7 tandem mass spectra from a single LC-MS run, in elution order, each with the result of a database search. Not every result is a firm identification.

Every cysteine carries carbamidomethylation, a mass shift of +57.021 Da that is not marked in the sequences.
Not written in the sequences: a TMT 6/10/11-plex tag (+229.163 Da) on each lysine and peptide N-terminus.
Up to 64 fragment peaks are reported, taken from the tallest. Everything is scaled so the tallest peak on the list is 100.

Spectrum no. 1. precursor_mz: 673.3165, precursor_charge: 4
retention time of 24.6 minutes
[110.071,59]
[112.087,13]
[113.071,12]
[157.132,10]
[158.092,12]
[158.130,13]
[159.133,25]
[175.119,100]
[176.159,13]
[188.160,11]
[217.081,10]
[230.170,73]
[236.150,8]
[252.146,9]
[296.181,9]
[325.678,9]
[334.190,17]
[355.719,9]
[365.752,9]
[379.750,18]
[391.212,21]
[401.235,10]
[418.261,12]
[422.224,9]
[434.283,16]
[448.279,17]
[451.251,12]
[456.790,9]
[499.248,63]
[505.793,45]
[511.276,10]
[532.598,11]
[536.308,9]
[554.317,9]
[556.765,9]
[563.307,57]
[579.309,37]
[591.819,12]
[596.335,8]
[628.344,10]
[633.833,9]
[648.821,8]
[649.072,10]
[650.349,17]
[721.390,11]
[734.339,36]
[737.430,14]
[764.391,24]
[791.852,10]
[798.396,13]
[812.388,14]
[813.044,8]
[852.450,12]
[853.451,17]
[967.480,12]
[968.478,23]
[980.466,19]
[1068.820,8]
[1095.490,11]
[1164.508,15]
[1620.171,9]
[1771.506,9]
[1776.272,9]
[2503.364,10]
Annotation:
- 175.119: y1
- 596.335: y5
- 334.190: y6(2+)
- 391.212: y7(2+)
- 499.248: y9(2+)
- 556.765: y10(2+)
- 401.235: b2
- 379.750: b3(2+)
- 448.279: b4(2+)
- 505.793: b5(2+)
- 563.307: b6(2+)
- 591.819: b7(2+)
- 158.092: y1-NH3
- 451.251: y3-NH3
- 579.309: y5-NH3
- 650.349: y6-NH3
- 325.678: y6-NH3(2+)
- 764.391: y7-NH3
- 980.466: y9-NH3
- 1095.490: y10-NH3
- 734.339: y14-H3PO4(2+)
- 791.852: y15-H3PO4(2+)
- 798.396: b11-H3PO4(2+)
- 648.821: p-H3PO4(4+)
- 217.081: int SE
- 422.224: int GAHR
- 110.071: immonium H
- 112.087: immonium R-NH3
- 230.170: tag ion
- 649.072: p-H3PO4(4+) isotope
Leading candidate: GNKHDDGT(ph)QSDSENAGAHRR
Certainty: toss-up, 50%
Could also be: GNKHDDGTQS(ph)DSENAGAHRR (toss-up, 50%)
Same sequence; the site is what is uncertain.

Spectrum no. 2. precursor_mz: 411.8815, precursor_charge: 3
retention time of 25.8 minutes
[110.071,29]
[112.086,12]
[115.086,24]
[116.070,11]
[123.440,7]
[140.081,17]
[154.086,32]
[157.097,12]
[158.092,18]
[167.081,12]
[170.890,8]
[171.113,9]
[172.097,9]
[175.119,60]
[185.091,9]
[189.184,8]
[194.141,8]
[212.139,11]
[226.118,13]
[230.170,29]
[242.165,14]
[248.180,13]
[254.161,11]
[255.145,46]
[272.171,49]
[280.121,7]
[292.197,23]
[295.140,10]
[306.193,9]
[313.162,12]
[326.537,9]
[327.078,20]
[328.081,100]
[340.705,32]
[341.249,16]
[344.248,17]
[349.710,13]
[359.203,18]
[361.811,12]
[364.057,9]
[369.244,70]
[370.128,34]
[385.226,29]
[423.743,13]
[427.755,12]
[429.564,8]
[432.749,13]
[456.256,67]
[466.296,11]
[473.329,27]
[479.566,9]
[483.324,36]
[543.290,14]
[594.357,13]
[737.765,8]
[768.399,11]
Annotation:
- 175.119: y1
- 272.171: y2
- 359.203: y3
- 456.256: y4
- 483.324: b2
- 242.165: b2(2+)
- 306.193: b3(2+)
- 158.092: y1-NH3
- 254.161: y2-H2O
- 255.145: y2-NH3
- 466.296: b2-NH3
- 594.357: b3-NH3
- 340.705: b4-H3PO4(2+)
- 432.749: b6-H3PO4(2+)
- 112.086: immonium R-NH3
- 230.170: tag ion
Leading candidate: RPQS(ph)PSPR
Certainty: near certain, 98%
Monoisotopic mass: 1232.6230 Da | Precursor error: -0.2 ppm | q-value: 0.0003 | Stretches of unproven order: R1-P2

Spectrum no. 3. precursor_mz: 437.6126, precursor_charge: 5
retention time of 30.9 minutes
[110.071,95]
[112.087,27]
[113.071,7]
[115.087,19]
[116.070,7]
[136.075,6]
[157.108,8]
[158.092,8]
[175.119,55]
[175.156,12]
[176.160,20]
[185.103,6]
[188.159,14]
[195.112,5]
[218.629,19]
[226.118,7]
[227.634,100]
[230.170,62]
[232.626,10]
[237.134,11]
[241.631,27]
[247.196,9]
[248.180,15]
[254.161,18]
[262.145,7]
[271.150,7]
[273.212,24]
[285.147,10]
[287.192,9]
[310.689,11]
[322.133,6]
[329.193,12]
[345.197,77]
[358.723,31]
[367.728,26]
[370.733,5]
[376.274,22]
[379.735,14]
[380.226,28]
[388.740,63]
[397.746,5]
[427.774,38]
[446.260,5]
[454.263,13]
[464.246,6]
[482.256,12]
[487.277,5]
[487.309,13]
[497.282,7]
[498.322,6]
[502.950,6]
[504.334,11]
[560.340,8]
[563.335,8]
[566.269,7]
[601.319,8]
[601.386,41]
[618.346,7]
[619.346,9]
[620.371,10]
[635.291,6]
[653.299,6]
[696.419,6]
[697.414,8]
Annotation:
- 376.274: y1
- 504.334: y2
- 601.386: y3
- 427.774: y5(2+)
- 345.197: b1
- 482.256: b2
- 241.631: b2(2+)
- 285.147: b3(2+)
- 487.309: y2-NH3
- 370.733: y4-NH3(2+)
- 464.246: b2-H2O
- 232.626: b2-H2O(2+)
- 454.263: a2
- 110.071: immonium H
- 112.087: immonium R-NH3
- 230.170: tag ion
Leading candidate: DHSS(ph)SRPSS(ph)PRPQK
Certainty: long shot, 25%
Could also be: DHSSS(ph)RPSS(ph)PRPQK (long shot, 20%); DHSS(ph)S(ph)RPSSPRPQK (long shot, 15%); DHSSSRPS(ph)S(ph)PRPQK (long shot, 10%); none of these (long shot, 30%)
Same sequence; the site is what is uncertain.

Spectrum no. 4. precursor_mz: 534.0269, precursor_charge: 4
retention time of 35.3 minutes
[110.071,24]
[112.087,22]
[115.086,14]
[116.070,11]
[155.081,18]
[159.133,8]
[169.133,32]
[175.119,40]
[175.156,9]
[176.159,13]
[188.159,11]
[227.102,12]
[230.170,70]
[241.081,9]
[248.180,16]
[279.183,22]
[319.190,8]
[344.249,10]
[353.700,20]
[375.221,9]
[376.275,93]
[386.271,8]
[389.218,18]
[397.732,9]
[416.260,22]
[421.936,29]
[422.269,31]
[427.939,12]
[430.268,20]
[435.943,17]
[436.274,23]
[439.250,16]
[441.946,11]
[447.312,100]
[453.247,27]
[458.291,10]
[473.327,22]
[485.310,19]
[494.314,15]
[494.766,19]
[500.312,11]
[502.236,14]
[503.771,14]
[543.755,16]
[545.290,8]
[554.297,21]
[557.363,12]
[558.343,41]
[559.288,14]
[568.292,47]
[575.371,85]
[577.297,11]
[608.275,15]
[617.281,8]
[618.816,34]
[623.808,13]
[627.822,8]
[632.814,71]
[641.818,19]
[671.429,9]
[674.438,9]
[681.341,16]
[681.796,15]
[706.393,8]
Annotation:
- 376.275: y1
- 447.312: y2
- 575.371: y3
- 674.438: y4
- 500.312: b2
- 319.190: b3(2+)
- 502.236: b6(2+)
- 617.281: b8(2+)
- 681.796: b9(2+)
- 557.363: y3-H2O
- 558.343: y3-NH3
- 706.393: b4-H3PO4
- 353.700: b4-H3PO4(2+)
- 389.218: b5-H3PO4(2+)
- 453.247: b6-H3PO4(2+)
- 503.771: b7-H3PO4(2+)
- 543.755: b7-H2O(2+)
- 568.292: b8-H3PO4(2+)
- 608.275: b8-H2O(2+)
- 632.814: b9-H3PO4(2+)
- 681.341: b10-H3PO4(2+)
- 227.102: int EP
- 110.071: immonium H
- 112.087: immonium R-NH3
- 230.170: tag ion
Leading candidate: NRHS(ph)AQTEEPVQAK
Certainty: near certain, 98%
Monoisotopic mass: 2132.0781 Da | Precursor error: +0.2 ppm | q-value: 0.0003 | Stretches of unproven order: N1-R2, S4-Q6, T7-E8

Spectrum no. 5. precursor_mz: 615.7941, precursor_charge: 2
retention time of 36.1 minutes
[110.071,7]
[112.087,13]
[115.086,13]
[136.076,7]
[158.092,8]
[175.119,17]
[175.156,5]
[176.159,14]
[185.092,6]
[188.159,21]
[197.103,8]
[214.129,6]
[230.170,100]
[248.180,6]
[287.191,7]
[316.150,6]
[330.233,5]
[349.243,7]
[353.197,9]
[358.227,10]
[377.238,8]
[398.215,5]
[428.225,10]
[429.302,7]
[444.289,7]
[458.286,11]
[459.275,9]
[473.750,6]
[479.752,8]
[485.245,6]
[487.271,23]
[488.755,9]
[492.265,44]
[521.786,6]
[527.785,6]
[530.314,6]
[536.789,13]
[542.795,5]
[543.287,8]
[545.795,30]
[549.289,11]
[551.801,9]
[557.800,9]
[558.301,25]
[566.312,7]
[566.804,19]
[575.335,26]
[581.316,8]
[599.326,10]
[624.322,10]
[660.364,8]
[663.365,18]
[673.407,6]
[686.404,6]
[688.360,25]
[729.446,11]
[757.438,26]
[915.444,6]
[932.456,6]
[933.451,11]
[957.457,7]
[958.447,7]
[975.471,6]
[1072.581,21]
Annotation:
- 175.119: y1
- 377.238: b1
- 492.265: b2
- 549.289: b3
- 353.197: b4(2+)
- 158.092: y1-NH3
- 428.225: y4-H3PO4
- 688.360: b4-NH3
- 479.752: b7-H3PO4(2+)
- 349.243: a1
- 566.804: p-H3PO4(2+)
- 398.215: int GRPS
- 112.087: immonium R-NH3
- 230.170: tag ion
Leading candidate: FDGRPSS(ph)R
Certainty: likely, 80%
Could also be: FDGRPS(ph)SR (long shot, 15%)
Same sequence; the site is what is uncertain.

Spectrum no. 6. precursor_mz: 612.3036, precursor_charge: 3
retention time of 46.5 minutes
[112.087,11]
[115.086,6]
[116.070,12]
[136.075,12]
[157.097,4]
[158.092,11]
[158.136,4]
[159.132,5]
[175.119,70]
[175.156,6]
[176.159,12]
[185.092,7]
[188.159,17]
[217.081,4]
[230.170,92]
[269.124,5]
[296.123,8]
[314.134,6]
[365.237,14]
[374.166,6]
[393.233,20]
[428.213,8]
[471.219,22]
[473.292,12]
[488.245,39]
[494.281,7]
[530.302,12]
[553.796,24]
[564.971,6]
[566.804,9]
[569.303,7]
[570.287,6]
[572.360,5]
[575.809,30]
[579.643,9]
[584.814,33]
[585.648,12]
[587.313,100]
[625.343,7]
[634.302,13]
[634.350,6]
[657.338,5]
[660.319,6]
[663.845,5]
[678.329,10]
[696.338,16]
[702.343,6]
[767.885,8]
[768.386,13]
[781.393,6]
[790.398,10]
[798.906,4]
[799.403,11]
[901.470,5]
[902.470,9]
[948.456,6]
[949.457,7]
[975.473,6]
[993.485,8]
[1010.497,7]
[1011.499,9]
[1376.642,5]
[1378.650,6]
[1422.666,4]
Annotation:
- 175.119: y1
- 488.245: y4
- 587.313: y5
- 702.343: y6
- 530.302: y7(2+)
- 393.233: b1
- 494.281: b2
- 158.092: y1-NH3
- 374.166: y3-NH3
- 471.219: y4-NH3
- 569.303: y5-H2O
- 570.287: y5-NH3
- 678.329: b4-H3PO4
- 575.809: b6-H3PO4(2+)
- 625.343: b7-H3PO4(2+)
- 365.237: a1
- 579.643: p-H3PO4(3+)
- 157.097: int PS-CO
- 185.092: int PS
- 217.081: int SE
- 296.123: int PSE-H2O
- 314.134: int PSE
- 473.292: int DK
- 572.360: int KDV
- 112.087: immonium R-NH3
- 136.075: immonium Y
- 230.170: tag ion
Leading candidate: YTS(ph)DKDVPSER
Certainty: very likely, 95%
Monoisotopic mass: 1833.8916 Da | Precursor error: -1.4 ppm | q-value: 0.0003 | Stretches of unproven order: S3-D4, P8-E10

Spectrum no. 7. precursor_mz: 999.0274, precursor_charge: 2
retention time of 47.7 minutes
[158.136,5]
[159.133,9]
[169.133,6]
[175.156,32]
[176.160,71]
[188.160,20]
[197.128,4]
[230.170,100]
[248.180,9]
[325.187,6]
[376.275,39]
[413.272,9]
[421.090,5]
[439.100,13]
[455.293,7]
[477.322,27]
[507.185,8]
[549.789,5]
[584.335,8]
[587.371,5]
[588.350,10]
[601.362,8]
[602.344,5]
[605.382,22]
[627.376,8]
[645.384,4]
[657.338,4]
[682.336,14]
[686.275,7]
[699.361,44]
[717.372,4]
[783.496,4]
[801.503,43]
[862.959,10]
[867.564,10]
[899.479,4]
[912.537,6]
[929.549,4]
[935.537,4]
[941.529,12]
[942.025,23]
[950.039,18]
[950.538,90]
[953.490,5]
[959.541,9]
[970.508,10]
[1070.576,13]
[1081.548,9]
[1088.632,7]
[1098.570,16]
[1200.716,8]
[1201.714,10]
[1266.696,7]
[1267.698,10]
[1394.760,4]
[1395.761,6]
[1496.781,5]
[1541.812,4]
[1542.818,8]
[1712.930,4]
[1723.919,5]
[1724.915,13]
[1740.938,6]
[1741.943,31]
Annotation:
- 376.275: y1
- 477.322: y2
- 605.382: y3
- 801.503: y5
- 1200.716: y9
- 587.371: y3-H2O
- 588.350: y3-NH3
- 783.496: y5-H2O
- 912.537: y6-NH3
- 455.293: b2-H3PO4
- 584.335: b3-H3PO4
- 699.361: b4-H3PO4
- 899.479: b6-H3PO4
- 970.508: b7-H3PO4
- 1098.570: b8-H3PO4
- 549.789: b8-H3PO4(2+)
- 950.039: p-H3PO4(2+)
- 325.187: int QPV
- 230.170: tag ion
- 1201.714: y9 isotope
Leading candidate: S(ph)REDLSAQPVQTK
Certainty: likely, 75%
Could also be: SREDLS(ph)AQPVQTK (long shot, 20%)
Same sequence; the site is what is uncertain.

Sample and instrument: The sample analysed here came from Homo sapiens. Four biliary tract cancer cell lines were treated with the LAT1-specific inhibitor JPH203 to examine changes in protein expression and phosphorylation signalling. Treated and control samples of each cell line were labelled with tandem mass tags and analysed as whole proteome and as IMAC-enriched phosphoproteome, each labelled set split into several fractions. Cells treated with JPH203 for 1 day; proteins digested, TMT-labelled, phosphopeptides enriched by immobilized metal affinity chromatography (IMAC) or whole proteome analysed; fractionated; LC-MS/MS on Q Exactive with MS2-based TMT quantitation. The enzyme used for digestion was trypsin. The instrument was Q Exactive.